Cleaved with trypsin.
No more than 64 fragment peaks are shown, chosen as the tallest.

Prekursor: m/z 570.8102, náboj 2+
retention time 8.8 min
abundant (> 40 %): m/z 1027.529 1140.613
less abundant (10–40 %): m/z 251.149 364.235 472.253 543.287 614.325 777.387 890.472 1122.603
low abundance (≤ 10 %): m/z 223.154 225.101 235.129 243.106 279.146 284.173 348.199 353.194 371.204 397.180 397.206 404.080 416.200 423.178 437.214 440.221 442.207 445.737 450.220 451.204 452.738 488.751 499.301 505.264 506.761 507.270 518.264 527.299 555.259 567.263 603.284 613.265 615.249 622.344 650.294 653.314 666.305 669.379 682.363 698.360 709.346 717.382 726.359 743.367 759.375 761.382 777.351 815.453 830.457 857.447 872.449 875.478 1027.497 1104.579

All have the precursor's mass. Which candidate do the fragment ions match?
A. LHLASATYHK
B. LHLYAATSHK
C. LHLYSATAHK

The answer is B, LHLYAATSHK.

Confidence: 0.99
Ion assignments:
284.173	y2
371.204	y3
472.253	y4
543.287	y5
614.325	y6
777.387	y7
890.472	y8
445.737	y8++
1027.529	y9
251.149	b2
364.235	b3
527.299	b4
669.379	b6
857.447	b8
353.194	y3-H2O
759.375	y7-H2O
872.449	y8-H2O
505.264	y9-H2O++
488.751	b9-H2O++
223.154	a2
499.301	a4
1140.613	parent
397.180	internal ATSH